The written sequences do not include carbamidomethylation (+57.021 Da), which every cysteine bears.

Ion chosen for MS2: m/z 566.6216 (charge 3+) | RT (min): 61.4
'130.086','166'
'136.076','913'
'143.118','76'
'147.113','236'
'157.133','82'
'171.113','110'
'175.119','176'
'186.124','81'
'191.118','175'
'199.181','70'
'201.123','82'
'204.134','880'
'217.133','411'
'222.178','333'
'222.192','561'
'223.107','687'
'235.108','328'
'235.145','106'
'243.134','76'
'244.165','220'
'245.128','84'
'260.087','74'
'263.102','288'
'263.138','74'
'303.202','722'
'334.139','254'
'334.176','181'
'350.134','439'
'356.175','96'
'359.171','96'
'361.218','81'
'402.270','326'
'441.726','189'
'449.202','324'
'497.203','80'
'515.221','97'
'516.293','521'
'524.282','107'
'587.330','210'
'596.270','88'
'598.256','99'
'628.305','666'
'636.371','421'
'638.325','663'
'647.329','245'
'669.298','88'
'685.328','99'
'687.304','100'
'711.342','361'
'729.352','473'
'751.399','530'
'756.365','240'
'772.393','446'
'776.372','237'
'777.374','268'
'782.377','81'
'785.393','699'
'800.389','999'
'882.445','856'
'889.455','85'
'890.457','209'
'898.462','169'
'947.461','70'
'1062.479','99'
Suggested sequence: IQRDDTAFDAYVVGK
ID confidence: 99%
Molecular formula: C75H116N20O25
Matched intensity: 56%
From protein: Protein usf (KK1_030066, A0A151S0F1)
Location: 40-54
Organism: Cajanus cajan
Residues the ladder does not order: I1-D5, A10-Y11
Identified fragments: y1-NH3 130.086; imm(Y) 136.076; y1 147.113; y2-H2O 186.124; b3-NH3 2+ 191.118; y2 204.134; internal AY 235.108; internal YV-CO 235.145; internal FD 263.102; internal YV 263.138; y3 303.202; internal AFD 334.139; internal AYV 334.176; internal DAY 350.134; b6-H2O 2+ 356.175; y4 402.270; internal DAYV 449.202; internal FDAY 497.203; internal QRDD 515.221; b5 628.305; y6 636.371; b6-H2O 711.342; b6 729.352; y7 751.399; a7 772.393; b14 2+ 776.372; b7-H2O 782.377; b7 800.389; y8 898.462; b8 947.461; b9 1062.479

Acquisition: Sample from Cajanus cajan. Leaf protein extraction, FASP digestion with trypsin, C18 stage-tip cleanup, LC-MS/MS on Q Exactive HF. Sample details: material: leaf. The proteins had been digested by trypsin. Recorded on Q Exactive HF.